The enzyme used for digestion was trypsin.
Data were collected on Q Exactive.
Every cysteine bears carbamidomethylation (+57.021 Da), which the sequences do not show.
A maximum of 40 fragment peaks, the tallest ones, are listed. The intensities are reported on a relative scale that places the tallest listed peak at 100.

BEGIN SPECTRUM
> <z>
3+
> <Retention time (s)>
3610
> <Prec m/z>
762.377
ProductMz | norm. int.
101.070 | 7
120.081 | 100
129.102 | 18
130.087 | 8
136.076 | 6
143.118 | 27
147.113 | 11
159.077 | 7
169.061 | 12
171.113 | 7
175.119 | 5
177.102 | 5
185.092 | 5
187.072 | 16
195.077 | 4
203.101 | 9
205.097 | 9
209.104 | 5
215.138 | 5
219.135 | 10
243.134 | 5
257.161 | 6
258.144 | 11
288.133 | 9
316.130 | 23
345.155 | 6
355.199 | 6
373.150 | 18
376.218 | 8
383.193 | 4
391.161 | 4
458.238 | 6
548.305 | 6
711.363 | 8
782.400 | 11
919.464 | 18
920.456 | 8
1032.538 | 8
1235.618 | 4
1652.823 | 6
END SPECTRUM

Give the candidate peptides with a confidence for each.
EGFGIETGLM[+15.9949]TTIHAYTATQK
Confidence: 99%

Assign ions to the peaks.
y1 +K at 147.11, y3 +TQ at 376.22, y5 +TA at 548.31, y6 +Y at 711.36, y7 +A at 782.40, y8 +H at 919.46, y9 +I at 1032.54, y15 at 1652.82, b2 +EG at 187.07, b4 +FG at 391.16, y1-H2O at 129.10, y1-NH3 at 130.09, y2-H2O at 257.16, y2-NH3 at 258.14, y7-NH3^2+ at 383.19, b2-H2O at 169.06, b3-H2O at 316.13, b4-H2O at 373.15, a2 at 159.08, internal-GI-CO at 143.12, internal-GI at 171.11, internal-GF-CO at 177.10, internal-TT-H2O at 185.09, internal-TT at 203.10, internal-GF at 205.10, internal-HA at 209.10, internal-TI at 215.14, internal-IE at 243.13, immonium Q at 101.07, immonium F at 120.08, immonium Y at 136.08

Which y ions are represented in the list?
y1, y3, y5, y6, y7, y8, y9 and y15.